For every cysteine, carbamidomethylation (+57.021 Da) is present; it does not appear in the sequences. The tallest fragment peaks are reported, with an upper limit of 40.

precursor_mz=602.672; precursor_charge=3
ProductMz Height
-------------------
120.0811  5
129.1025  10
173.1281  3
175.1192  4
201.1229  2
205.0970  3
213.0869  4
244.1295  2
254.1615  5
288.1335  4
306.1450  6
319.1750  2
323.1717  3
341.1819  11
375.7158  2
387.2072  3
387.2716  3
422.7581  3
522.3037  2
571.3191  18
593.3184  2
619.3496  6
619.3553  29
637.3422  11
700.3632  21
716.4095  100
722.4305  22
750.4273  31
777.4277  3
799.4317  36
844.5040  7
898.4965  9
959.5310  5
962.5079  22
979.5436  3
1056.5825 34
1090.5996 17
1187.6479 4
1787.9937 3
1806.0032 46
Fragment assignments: {"y1 +R": 175.1192, "y4 +VFT": 522.3037, "y5 +P": 619.3553, "y6 +P": 716.4095, "y7 +K": 844.5040, "y7^2": 422.7581, "y8 +D": 959.5310, "y9 +P": 1056.5825, "b2 +PR": 254.1615, "b7": 637.3422, "b7^2": 319.1750, "b8 +L": 750.4273, "b8^2": 375.7158, "b10 +PD": 962.5079, "b11 +K": 1090.5996, "b12 +P": 1187.6479, "a8": 722.4305, "p": 1806.0032, "internal-PD": 213.0869, "internal-DK": 244.1295, "internal-PDK": 341.1819, "immonium F": 120.0811}
Candidates:
  PRPGAGTLPDKPPVFTR, near certain
Modifications: none | Formula: C82H132N24O22 | Share of listed intensity explained: 73% | Backbone bonds with an ion: 9 of 16 | Protein: Adenylyl cyclase-associated protein (LOC113502194, A0A7E5WFG4) | Position in protein: 373-389 | Species: Trichoplusia ni | Neutral mass: 1804.994 Da

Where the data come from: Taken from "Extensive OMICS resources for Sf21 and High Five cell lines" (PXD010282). The study covers Spodoptera frugiperda and Trichoplusia ni. Sample conditions: strain: High Five; material: cells; extract: tryptic peptides, high pH reversed-phase prefractionated; method: MaxQuant Andromeda peak list, HCD FTMS. The proteins were cleaved with trypsin. Fragment m/z values are singly charged equivalents where a charge could be assigned, and as recorded otherwise.